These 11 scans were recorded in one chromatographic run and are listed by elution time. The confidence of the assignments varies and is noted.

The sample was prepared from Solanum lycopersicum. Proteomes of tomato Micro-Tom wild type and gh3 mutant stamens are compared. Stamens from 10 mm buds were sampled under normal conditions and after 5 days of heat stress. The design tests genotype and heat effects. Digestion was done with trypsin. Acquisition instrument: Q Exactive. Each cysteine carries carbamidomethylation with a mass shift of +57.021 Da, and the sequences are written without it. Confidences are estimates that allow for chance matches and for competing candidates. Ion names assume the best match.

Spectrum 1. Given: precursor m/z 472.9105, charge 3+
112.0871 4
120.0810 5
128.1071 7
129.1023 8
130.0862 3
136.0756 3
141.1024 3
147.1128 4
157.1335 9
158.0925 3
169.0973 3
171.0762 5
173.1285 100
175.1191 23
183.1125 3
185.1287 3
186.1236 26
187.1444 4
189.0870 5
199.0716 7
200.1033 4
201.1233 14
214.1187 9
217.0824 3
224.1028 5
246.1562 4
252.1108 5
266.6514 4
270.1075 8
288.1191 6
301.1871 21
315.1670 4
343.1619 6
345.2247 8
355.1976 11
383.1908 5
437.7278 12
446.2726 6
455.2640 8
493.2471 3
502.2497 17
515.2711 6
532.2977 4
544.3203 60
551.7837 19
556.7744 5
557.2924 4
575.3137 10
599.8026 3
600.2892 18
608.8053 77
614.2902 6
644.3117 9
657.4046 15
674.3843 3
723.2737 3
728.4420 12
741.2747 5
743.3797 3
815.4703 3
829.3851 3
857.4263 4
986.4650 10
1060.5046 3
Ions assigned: 175.1191 = y1 +R, 532.2977 = y4 +SNR, 266.6514 = y4 2+, 437.7278 = y7 2+ +NVE, 502.2497 = y8 2+ +E, 551.7837 = y9 2+ +V, 608.8053 = y10 2+ +N, 201.1233 = b2 +SI, 315.1670 = b3 +N, 158.0925 = y1-NH3, 515.2711 = y4-NH3, 644.3117 = y5-NH3, 743.3797 = y6-NH3, 857.4263 = y7-NH3, 986.4650 = y8-NH3, 493.2471 = y8-H2O 2+, 599.8026 = y10-H2O 2+, 600.2892 = y10-NH3 2+, 183.1125 = b2-H2O, 173.1285 = a2, 186.1236 = int NV-CO, 189.0870 = int ES-CO, 199.0716 = int ES-H2O, 214.1187 = int NV, 217.0824 = int ES, 343.1619 = int NVE, 112.0871 = R-NH3 immonium
Peptide matches:
- SINVENVESNRR (confident)
Calculated mass: 1415.7117 Da
Precursor mass error: -1.4 ppm
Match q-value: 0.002

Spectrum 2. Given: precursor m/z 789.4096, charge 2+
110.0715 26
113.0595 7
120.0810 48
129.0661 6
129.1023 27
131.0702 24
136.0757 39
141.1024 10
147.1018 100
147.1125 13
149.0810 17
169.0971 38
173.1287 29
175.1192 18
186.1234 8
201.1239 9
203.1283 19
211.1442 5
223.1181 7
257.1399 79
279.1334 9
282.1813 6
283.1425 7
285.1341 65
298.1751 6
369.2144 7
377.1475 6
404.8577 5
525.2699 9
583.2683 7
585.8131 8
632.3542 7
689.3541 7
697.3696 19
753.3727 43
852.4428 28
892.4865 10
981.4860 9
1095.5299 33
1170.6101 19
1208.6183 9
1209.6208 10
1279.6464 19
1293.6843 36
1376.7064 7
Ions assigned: 175.1192 = y1 +R, 583.2683 = y4 +TCF, 753.3727 = y6 +GL, 852.4428 = y7 +V, 981.4860 = y8 +E, 1095.5299 = y9 +N, 1208.6183 = y10 +L, 1279.6464 = y11 +A, 1376.7064 = y12 +P, 201.1239 = b2 +SL, 298.1751 = b3 +P, 369.2144 = b4 +A, 173.1287 = a2, 282.1813 = int LPA, 525.2699 = int PALNE, 120.0810 = F immonium, 1209.6208 = y10 isotope
Peptide matches:
- SLPALNEVGLTCFR via the M+1 peak (confident)
Calculated mass: 1575.8079 Da
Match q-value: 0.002
From protein: Cullin-1 (LOC101247231, A0A3Q7H324)

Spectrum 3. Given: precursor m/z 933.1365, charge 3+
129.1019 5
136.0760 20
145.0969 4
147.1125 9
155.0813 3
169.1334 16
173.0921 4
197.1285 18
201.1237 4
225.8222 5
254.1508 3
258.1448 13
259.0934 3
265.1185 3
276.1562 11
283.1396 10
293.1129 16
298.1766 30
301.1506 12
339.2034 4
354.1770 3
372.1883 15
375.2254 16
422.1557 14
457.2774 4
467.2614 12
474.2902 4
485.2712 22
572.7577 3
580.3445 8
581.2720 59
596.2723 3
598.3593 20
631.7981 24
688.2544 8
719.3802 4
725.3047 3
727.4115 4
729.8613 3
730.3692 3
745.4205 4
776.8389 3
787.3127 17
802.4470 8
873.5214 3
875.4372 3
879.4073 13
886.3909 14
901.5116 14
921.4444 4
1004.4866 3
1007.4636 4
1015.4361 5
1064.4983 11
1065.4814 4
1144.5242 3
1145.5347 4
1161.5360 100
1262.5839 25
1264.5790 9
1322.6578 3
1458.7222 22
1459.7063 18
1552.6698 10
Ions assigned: 147.1125 = y1 +K, 276.1562 = y2 +E, 375.2254 = y3 +V, 474.2902 = y4 +V, 719.3802 = y6 +NM, 879.4073 = y7 +C, 1007.4636 = y8 +Q, 1064.4983 = y9 +G, 1161.5360 = y10 +P, 581.2720 = y10 2+, 1262.5839 = y11 +T, 631.7981 = y11 2+, 173.0921 = b2 +TA, 301.1506 = b3 +Q, 372.1883 = b4 +A, 485.2712 = b5 +L, 598.3593 = b6 +I, 745.4205 = b7 +F, 802.4470 = b8 +G, 901.5116 = b9 +V, 1322.6578 = b12 +YEE, 129.1019 = y1-H2O, 258.1448 = y2-H2O, 1144.5242 = y10-NH3, 572.7577 = y10-NH3 2+, 155.0813 = b2-H2O, 283.1396 = b3-H2O, 354.1770 = b4-H2O, 467.2614 = b5-H2O, 580.3445 = b6-H2O, 727.4115 = b7-H2O, 145.0969 = a2, 457.2774 = a5, 873.5214 = a9, 201.1237 = int VT, 259.0934 = int EE, 265.1185 = int YE-CO, 293.1129 = int YE, 298.1766 = int VTP, 422.1557 = int YEE, 688.2544 = int PGQCNM, 136.0760 = Y immonium, 1145.5347 = y10-NH3 isotope
Peptide matches:
- TAQALIFGVYEEP(ox)VTPGQCNMVVEK via the M+1 peak (probable)
Calculated mass: 2795.3510 Da
From protein: Profilin-1 (PRO1, Q41344)

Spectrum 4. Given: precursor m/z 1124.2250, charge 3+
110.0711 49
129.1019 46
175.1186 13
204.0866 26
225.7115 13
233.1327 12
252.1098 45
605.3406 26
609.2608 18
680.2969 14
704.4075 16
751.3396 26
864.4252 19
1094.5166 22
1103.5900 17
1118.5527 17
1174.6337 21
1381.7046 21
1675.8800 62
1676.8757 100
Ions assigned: 175.1186 = y1 +R, 605.3406 = y5, 704.4075 = y6 +V, 1103.5900 = y10, 1174.6337 = y11 +A, 1675.8800 = y15, 252.1098 = b2 +HN, 609.2608 = b5 +DEI, 680.2969 = b6 +A, 751.3396 = b7 +A, 864.4252 = b8 +L, 1094.5166 = b10 +ET, 110.0711 = H immonium, 1676.8757 = y15 isotope
Peptide matches:
- HNDEIAALETWDNGKPYLQAAQAEVPSFVR via the M+1 peak (likely)
- HNDEIAALETWDN(deam)GKPYLQAAQAEVPSFVR (unlikely)
A deamidated peptide is hard to tell from a heavier isotope of the unmodified one.
From protein: Aldehyde dehydrogenase family 2 member B7a (ALDH2B7a, A0A3Q7FSE5)

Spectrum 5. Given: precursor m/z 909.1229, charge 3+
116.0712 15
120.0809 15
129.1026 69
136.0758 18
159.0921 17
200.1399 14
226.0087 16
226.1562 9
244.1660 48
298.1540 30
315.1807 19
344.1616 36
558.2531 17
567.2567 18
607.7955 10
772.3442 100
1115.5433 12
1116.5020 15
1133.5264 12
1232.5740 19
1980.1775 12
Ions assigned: 116.0712 = y1 +P, 244.1660 = y2 +K, 772.3442 = b7, 567.2567 = b10 2+ +PYT, 1232.5740 = b11 +V, 226.1562 = y2-H2O, 558.2531 = b10-H2O 2+, 315.1807 = int WK, 136.0758 = Y immonium, 159.0921 = W immonium
Peptide matches:
- RPASNMDPYTVTSM(ox)IAETTIVWKP via the M+1 peak (possible)

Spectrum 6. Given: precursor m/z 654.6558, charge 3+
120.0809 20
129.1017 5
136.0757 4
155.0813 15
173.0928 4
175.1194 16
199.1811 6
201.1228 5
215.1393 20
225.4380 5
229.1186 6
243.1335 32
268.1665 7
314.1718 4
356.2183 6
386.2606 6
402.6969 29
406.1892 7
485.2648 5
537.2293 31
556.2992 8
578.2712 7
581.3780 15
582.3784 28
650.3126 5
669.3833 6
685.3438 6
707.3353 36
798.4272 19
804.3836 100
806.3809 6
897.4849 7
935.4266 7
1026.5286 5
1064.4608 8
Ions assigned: 175.1194 = y1 +R, 406.1892 = y3 +AC, 537.2293 = y4 +M, 650.3126 = y5 +L, 707.3353 = y6 +G, 804.3836 = y7 +P, 402.6969 = y7 2+, 935.4266 = y8 +M, 1064.4608 = y9 +E, 243.1335 = b2 +LE, 356.2183 = b3 +I, 485.2648 = b4 +E, 669.3833 = b6 +LA, 798.4272 = b7 +E, 897.4849 = b8 +V, 1026.5286 = b9 +E, 215.1393 = a2, 155.0813 = int PG, 201.1228 = int EV-CO, 229.1186 = int EV, 268.1665 = int PGL, 314.1718 = int ELA
Peptide matches:
- LEIELAEVEMPGLMACR via the M+1 peak (confident)
Calculated mass: 1959.9468 Da
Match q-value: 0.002
From protein: Adenosylhomocysteinase (LOC101259420, A0A3Q7JD93)

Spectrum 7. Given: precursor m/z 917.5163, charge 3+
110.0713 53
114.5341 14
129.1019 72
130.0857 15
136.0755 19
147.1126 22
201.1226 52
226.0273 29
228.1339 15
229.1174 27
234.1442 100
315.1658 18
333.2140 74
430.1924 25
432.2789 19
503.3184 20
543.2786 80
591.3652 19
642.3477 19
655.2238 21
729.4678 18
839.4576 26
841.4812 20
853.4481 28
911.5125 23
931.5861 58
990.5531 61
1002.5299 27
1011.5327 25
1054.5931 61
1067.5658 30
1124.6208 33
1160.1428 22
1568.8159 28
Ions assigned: 147.1126 = y1 +K, 234.1442 = y2 +S, 333.2140 = y3 +V, 432.2789 = y4 +V, 503.3184 = y5 +A, 931.5861 = y9, 591.3652 = y11 2+ +HL, 990.5531 = y19 2+, 1054.5931 = y20 2+ +K, 229.1174 = b2 +DL, 430.1924 = b4 +SN, 543.2786 = b5 +L, 642.3477 = b6 +V, 1568.8159 = b15, 853.4481 = b16 2+ +H, 1067.5658 = b20 2+, 129.1019 = y1-H2O, 130.0857 = y1-NH3, 1002.5299 = b19-NH3 2+, 201.1226 = a2, 911.5125 = precursor-NH3 3+, 228.1339 = int NL, 315.1658 = int LSN, 110.0713 = H immonium
Peptide matches:
- DLSNLVKPADVVTSEHLTTLLAVVSK via the M+1 peak (confident)
Calculated mass: 2748.5273 Da
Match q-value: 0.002
From protein: V-type proton ATPase subunit C (LOC101251661, A0A3Q7FN07)

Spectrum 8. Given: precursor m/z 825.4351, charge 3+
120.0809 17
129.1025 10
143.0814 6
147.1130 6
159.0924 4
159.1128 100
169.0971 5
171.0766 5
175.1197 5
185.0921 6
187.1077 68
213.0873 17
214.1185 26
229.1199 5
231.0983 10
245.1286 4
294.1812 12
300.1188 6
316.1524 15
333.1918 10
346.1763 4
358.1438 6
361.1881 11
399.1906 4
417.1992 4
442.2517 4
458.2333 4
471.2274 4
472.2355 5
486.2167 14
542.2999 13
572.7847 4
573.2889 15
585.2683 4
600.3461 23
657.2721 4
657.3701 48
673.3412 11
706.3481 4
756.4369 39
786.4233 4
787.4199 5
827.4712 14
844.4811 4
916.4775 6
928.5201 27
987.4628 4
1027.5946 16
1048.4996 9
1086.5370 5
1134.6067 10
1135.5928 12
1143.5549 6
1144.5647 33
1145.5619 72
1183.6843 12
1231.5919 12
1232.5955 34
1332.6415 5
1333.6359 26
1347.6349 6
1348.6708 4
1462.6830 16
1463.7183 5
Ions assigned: 175.1197 = y1 +R, 333.1918 = y3 +TG, 600.3461 = y6 +PGL, 657.3701 = y7 +G, 756.4369 = y8 +V, 827.4712 = y9 +A, 928.5201 = y10 +T, 1027.5946 = y11 +V, 1183.6843 = y13 +GV, 143.0814 = b2 +AA, 214.1185 = b3 +A, 361.1881 = b4 +F, 458.2333 = b5 +P, 706.3481 = b7 +FT, 1347.6349 = b14, 346.1763 = int PFT, 585.2683 = int PGMEAV, 120.0809 = F immonium
Peptide matches:
- AAAFPFTPGMEAVGVVTAVGPGLTGR via the M+1 peak (confident)
Calculated mass: 2472.2835 Da
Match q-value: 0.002
From protein: Probable quinone oxidoreductase (LOC101250123, A0A3Q7HLD0)

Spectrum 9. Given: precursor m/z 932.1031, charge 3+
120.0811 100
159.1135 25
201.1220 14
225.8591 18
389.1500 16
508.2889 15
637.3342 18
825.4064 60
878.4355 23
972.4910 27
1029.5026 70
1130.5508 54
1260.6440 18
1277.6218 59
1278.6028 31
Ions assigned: 508.2889 = y4, 637.3342 = y5 +E, 825.4064 = y7 +ST, 972.4910 = y8 +F, 1029.5026 = y9 +G, 1130.5508 = y10 +T, 1277.6218 = y11 +F, 120.0811 = F immonium
Peptide matches:
- AGSFTDMYLTGSNGIFTGFSTEFVSR via the M+2 peak (probable)
Calculated mass: 2791.2799 Da

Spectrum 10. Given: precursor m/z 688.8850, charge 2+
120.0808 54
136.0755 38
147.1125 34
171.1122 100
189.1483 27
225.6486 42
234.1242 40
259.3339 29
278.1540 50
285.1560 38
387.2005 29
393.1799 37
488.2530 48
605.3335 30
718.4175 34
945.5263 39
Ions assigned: 147.1125 = y1 +K, 278.1540 = y2 +M, 393.1799 = y3 +D, 605.3335 = y5 +LV, 718.4175 = y6 +I, 171.1122 = b2 +VA, 285.1560 = b3 +N, 120.0808 = F immonium
Peptide matches:
- VANFLNILVDMK (confident)
Calculated mass: 1375.7534 Da
Precursor mass error: +1.5 ppm
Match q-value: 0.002
From protein: ATP synthase delta chain, chloroplastic (A0A3Q7JX44)

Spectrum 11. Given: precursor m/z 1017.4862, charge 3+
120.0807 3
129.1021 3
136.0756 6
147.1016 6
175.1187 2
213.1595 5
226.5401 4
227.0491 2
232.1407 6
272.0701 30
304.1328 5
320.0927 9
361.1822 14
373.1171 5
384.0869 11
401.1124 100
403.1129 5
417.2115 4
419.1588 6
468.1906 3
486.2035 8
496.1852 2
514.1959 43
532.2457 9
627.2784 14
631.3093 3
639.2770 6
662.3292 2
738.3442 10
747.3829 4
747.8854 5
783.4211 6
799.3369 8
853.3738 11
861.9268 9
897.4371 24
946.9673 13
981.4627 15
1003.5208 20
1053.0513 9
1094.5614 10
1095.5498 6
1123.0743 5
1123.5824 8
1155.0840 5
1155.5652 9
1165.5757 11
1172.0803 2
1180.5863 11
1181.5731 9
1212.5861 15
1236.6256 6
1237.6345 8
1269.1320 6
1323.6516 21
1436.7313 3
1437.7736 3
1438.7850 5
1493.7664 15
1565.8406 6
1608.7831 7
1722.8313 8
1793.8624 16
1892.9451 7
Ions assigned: 175.1187 = y1 +R, 232.1407 = y2 +G, 361.1822 = y3 +E, 639.2770 = y5 +YD, 738.3442 = y6 +V, 853.3738 = y7 +D, 981.4627 = y8 +K, 1094.5614 = y9 +I, 1165.5757 = y10 +A, 1236.6256 = y11 +A, 1323.6516 = y12 +S, 662.3292 = y12 2+, 1436.7313 = y13 +I, 1493.7664 = y14 +G, 747.3829 = y14 2+, 1608.7831 = y15 +D, 1722.8313 = y16 +N, 861.9268 = y16 2+, 1793.8624 = y17 +A, 897.4371 = y17 2+, 1892.9451 = y18 +V, 946.9673 = y18 2+, 1003.5208 = y19 2+ +L, 1053.0513 = y20 2+ +V, 1155.0840 = y22 2+ +GM(ox), 1212.5861 = y23 2+ +D, 1269.1320 = y24 2+ +I, 272.0701 = b2 +CQ(-nh3), 401.1124 = b3 +E, 514.1959 = b4 +L, 627.2784 = b5 +I, 799.3369 = b7 +DG, 1123.0743 = y22-CH4SO 2+, 1180.5863 = y23-CH4SO 2+, 384.0869 = b3-NH3, 496.1852 = b4-H2O, 373.1171 = a3, 486.2035 = a4, 213.1595 = int VL, 304.1328 = int GM(ox)V, 320.0927 = int DGM(ox), 419.1588 = int DGM(ox)V, 136.0756 = Y immonium, 747.8854 = y14 2+ isotope, 1123.5824 = y22-CH4SO 2+ isotope, 1237.6345 = y11 isotope
Peptide matches:
- CQ(-nh3)ELIDGM(ox)VLVANDGISAAIKDVYDEGR (likely)